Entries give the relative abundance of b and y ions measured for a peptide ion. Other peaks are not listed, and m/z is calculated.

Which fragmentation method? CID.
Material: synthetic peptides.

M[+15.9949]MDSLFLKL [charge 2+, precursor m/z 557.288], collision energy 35
260.197 [410] = y2
260.678 [333] = y4++
279.083 [128] = b2
373.281 [205] = y3
394.110 [154] = b3
418.250 [51] = y7++
481.142 [26] = b4
483.770 [128] = y8++
491.740 [999] = b8++
520.349 [333] = y4
594.226 [77] = b5
633.433 [77] = y5
720.465 [179] = y6
741.295 [179] = b6
835.492 [384] = y7
854.379 [845] = b7
966.533 [77] = y8
982.474 [154] = b8

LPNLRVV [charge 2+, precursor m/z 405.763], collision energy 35
211.144 [50] = b2
217.155 [10] = y2
297.690 [10] = b5++
300.695 [20] = y5++
325.187 [20] = b3
347.224 [70] = b6++
349.221 [999] = y6++
373.256 [30] = y3
486.340 [40] = y4
594.372 [10] = b5
600.383 [210] = y5
693.441 [20] = b6
697.436 [110] = y6

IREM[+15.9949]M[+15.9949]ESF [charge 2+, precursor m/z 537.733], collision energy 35
166.086 [110] = y1
253.118 [200] = y2
270.192 [50] = b2
382.161 [30] = y3
399.235 [10] = b3
411.678 [70] = b6++
455.194 [729] = b7++
529.196 [999] = y4
546.270 [40] = b4
693.306 [70] = b5
805.274 [50] = y6
822.348 [300] = b6
909.380 [340] = b7

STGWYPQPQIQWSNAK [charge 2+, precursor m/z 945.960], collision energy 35
419.225 [30] = y4
432.188 [40] = b4
595.251 [170] = b5
605.304 [60] = y5
648.838 [80] = y11++
692.304 [10] = b6
730.370 [150] = y12++
733.363 [90] = y6
820.362 [100] = b7
823.410 [30] = y13++
846.447 [40] = y7
851.920 [50] = y14++
1045.474 [20] = b9
1071.558 [440] = y9
1158.558 [50] = b10
1199.617 [30] = y10
1286.616 [30] = b11
1296.670 [999] = y11
1459.733 [100] = y12
1472.696 [20] = b12

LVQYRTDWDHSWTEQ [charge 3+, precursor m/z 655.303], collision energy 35
213.160 [10] = b2
602.239 [10] = y9++
794.371 [90] = b12++
812.345 [40] = y12++
844.894 [160] = b13++
876.457 [160] = b7
909.416 [999] = b14++

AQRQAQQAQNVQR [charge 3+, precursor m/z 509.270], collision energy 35
175.119 [125] = y1
200.103 [150] = b2
201.627 [12] = y3++
258.648 [12] = y4++
278.154 [75] = b5++
303.178 [312] = y2
322.677 [62] = y5++
342.183 [337] = b6++
356.204 [125] = b3
358.196 [175] = y6++
402.246 [262] = y3
406.212 [612] = b7++
422.225 [162] = y7++
441.731 [937] = b8++
484.263 [375] = b4
486.254 [237] = y8++
516.289 [524] = y4
521.773 [25] = y9++
555.300 [237] = b5
562.781 [300] = b10++
585.802 [137] = y10++
612.316 [437] = b11++
644.347 [999] = y5
663.853 [849] = y11++
676.345 [212] = b12++
683.358 [300] = b6
715.385 [624] = y6
727.882 [37] = y12++
811.417 [125] = b7
843.443 [262] = y7
882.454 [87] = b8
1010.513 [12] = b9

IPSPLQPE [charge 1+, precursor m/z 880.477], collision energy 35
298.176 [20] = b3
373.172 [20] = y3
395.229 [60] = b4
486.256 [10] = y4
508.313 [40] = b5
583.309 [210] = y5
636.372 [999] = b6
670.341 [60] = y6
733.424 [20] = b7
767.393 [70] = y7

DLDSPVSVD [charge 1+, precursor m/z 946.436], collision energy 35
431.177 [20] = b4
516.266 [160] = y5
528.230 [20] = b5
603.298 [50] = y6
627.298 [120] = b6
714.330 [140] = b7
718.325 [20] = y7
813.399 [999] = b8
831.409 [40] = y8

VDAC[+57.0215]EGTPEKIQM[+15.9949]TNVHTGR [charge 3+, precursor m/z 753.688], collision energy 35
215.103 [20] = b2
232.140 [30] = y2
285.161 [40] = y5++
286.140 [40] = b3
333.188 [90] = y3
342.183 [20] = y6++
392.707 [40] = y7++
446.170 [40] = b4
466.224 [50] = y8++
470.247 [240] = y4
530.254 [50] = y9++
544.240 [30] = b10++
569.315 [90] = y5
575.213 [170] = b5
586.796 [50] = y10++
600.782 [10] = b11++
632.234 [80] = b6
650.843 [170] = y11++
664.811 [20] = b12++
683.358 [160] = y6
715.364 [370] = y12++
733.282 [290] = b7
738.329 [50] = b13++
763.891 [599] = y13++
784.406 [140] = y7
814.415 [260] = y14++
842.925 [999] = y15++
845.874 [50] = b15++
895.408 [130] = b16++
907.447 [599] = y16++
931.441 [90] = y8
959.378 [50] = b9
963.938 [120] = b17++
987.462 [250] = y17++
1014.462 [120] = b18++
1022.981 [260] = y18++
1042.972 [40] = b19++
1059.500 [100] = y9
1080.494 [80] = y19++
1087.472 [40] = b10
1172.584 [20] = y10
1200.557 [50] = b11
1328.615 [10] = b12

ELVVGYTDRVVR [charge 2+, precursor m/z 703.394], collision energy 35
243.134 [150] = b2
274.187 [30] = y2
342.202 [160] = b3
373.256 [250] = y3
441.271 [50] = b4
454.751 [60] = y7++
483.262 [90] = y8++
498.292 [20] = b5
529.357 [999] = y4
532.796 [210] = y9++
582.330 [180] = y10++
616.338 [50] = b11++
638.872 [989] = y11++
644.384 [40] = y5
661.356 [60] = b6
745.432 [30] = y6
762.403 [30] = b7
877.430 [190] = b8
908.495 [30] = y7
965.516 [100] = y8
1033.531 [80] = b9
1064.585 [40] = y9
1132.600 [70] = b10
1231.668 [549] = b11

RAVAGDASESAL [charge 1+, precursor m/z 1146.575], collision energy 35
455.272 [30] = b5
570.299 [999] = b6
641.337 [30] = b7
728.369 [40] = b8
857.411 [340] = b9
944.443 [50] = b10
1015.480 [120] = b11

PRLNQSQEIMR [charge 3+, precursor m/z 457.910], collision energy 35
175.119 [110] = y1
241.148 [50] = b4++
254.161 [60] = b2
274.647 [20] = y4++
305.177 [200] = b5++
306.159 [140] = y2
338.676 [70] = y5++
348.693 [230] = b6++
367.245 [30] = b3
382.192 [100] = y6++
412.722 [320] = b7++
419.243 [300] = y3
446.221 [999] = y7++
477.244 [280] = b8++
481.288 [110] = b4
503.243 [20] = y8++
533.786 [70] = b9++
548.286 [669] = y4
559.785 [40] = y9++
599.306 [80] = b10++
609.347 [170] = b5
637.835 [20] = y10++
676.345 [380] = y5
696.379 [80] = b6
763.377 [110] = y6
824.437 [20] = b7
953.480 [10] = b8

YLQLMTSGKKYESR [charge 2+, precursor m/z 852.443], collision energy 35
262.151 [160] = y2
277.155 [60] = b2
391.194 [50] = y3
405.213 [200] = b3
477.754 [10] = y8++
518.297 [120] = b4
528.278 [30] = y9++
554.257 [230] = y4
593.798 [70] = y10++
649.338 [70] = b5
650.340 [210] = y11++
682.352 [370] = y5
714.369 [430] = y12++
750.385 [50] = b6
765.387 [10] = b13++
770.911 [190] = y13++
810.447 [130] = y6
837.417 [30] = b7
867.468 [350] = y7
894.439 [30] = b8
954.500 [529] = y8
1022.534 [40] = b9
1055.548 [999] = y9
1150.629 [160] = b10
1186.589 [739] = y10
1299.673 [370] = y11
1313.692 [50] = b11
1427.731 [90] = y12
1442.735 [340] = b12
1529.767 [40] = b13

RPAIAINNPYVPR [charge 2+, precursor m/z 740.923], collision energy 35
254.161 [50] = b2
272.172 [250] = y2
371.240 [50] = y3
425.748 [200] = b8++
474.275 [150] = b9++
509.319 [100] = b5
534.303 [50] = y4
578.827 [200] = y10++
605.341 [50] = b11++
622.404 [100] = b6
631.356 [400] = y5
662.872 [50] = y12++
850.489 [599] = b8
859.442 [150] = y7
972.526 [150] = y8
1043.563 [250] = y9
1110.605 [150] = b10
1156.647 [150] = y10
1209.674 [649] = b11
1227.684 [150] = y11
1306.727 [50] = b12
1324.737 [999] = y12